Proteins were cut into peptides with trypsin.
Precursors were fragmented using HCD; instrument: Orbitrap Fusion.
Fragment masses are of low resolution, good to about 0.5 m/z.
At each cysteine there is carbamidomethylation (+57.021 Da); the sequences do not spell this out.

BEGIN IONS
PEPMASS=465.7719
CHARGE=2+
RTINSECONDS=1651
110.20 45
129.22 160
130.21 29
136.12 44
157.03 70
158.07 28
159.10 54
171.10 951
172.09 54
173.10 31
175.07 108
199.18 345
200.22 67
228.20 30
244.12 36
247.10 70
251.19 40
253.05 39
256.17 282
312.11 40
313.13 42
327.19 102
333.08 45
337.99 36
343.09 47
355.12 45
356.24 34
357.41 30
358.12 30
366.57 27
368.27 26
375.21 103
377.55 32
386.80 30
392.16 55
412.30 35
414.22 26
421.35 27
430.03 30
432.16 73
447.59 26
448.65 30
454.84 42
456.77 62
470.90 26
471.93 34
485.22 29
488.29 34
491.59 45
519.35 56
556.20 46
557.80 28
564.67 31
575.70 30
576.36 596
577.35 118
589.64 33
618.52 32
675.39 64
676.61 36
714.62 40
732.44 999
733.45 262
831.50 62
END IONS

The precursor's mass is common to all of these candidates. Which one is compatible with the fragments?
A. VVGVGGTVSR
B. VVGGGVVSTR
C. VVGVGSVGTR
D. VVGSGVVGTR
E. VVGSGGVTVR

C: VVGVGSVGTR.

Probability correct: 0.99
Labelled peaks:
171.10,a2+
175.07,y1+
199.18,b2+
228.20,a3+
256.17,b3+
327.19,a4+
412.30,b5+
414.22,y4-H2O+
519.35,y5+
576.36,y6+
577.35,y6+ M+1
675.39,y7+
732.44,y8+
733.45,y8+ M+1
831.50,y9+